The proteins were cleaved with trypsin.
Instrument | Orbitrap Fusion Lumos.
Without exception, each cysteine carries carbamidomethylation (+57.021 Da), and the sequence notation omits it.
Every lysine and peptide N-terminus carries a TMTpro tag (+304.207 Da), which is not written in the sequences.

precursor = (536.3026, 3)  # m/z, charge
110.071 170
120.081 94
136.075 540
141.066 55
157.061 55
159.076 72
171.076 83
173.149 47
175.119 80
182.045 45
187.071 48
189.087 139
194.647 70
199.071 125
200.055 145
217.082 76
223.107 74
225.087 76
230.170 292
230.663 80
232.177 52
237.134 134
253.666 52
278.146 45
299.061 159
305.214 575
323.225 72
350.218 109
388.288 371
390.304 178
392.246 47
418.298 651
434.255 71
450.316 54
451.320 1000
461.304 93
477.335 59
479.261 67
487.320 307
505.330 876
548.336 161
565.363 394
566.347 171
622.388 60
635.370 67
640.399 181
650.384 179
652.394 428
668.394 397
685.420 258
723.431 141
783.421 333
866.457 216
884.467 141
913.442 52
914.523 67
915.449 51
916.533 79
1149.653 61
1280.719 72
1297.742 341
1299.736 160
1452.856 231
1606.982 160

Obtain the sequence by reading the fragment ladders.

Since the precursor at m/z 536.3026 has charge 3+, its neutral mass is 1605.886 Da.

y series, C-terminal residue first, counted from water plus a proton (19.018):
y1 451.320: +432.302 = K(+304.21)
y2 565.363: +114.043 = N
y3 652.394: +87.031 = S
y4 723.431: +71.037 = A
End of the y ladder to MH+: 883.46 = a stretch of undetermined residues

b series, read from the N-terminus, starting from a proton (1.007):
b1 418.298: +417.291 = L/I with the terminal +304.21
b2 505.330: +87.032 = S
b3 668.394: +163.064 = Y
b4 783.421: +115.027 = a mass that would fit D
b5 884.467: +101.046 = T

So far the sequence reads LSY[115.027 Da]TASNK, with masses in place of the unread parts. Each L may be isoleucine.

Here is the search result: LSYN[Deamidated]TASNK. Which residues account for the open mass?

115.027 Da is N[Deamidated], whose residues add up to 115.027.
Peptide mass: 1605.886 Da (calculated).

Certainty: confident, 99%
Marked peaks: y1 = 451.320 | b2 = 505.330 | b1 = 418.298 | tag ion = 305.214 | imm. Y = 136.075 | y3 = 652.394 | b3 = 668.394 | y2 = 565.363 | b4 = 783.421 | b2-H2O = 487.320 | b5-H2O = 866.457 | a3 = 640.399 | b3-H2O = 650.384 | a1 = 390.304 | y2-NH3 = 548.336 | b5 = 884.467 | y4 = 723.431 | internal-N[Deamidated]T-CO = 189.087 | internal-N[Deamidated]T-H2O = 199.071 | internal-N[Deamidated]T = 217.082 | internal-AS = 159.076 | y3-NH3 = 635.370 | a2 = 477.335 | internal-AS-H2O = 141.066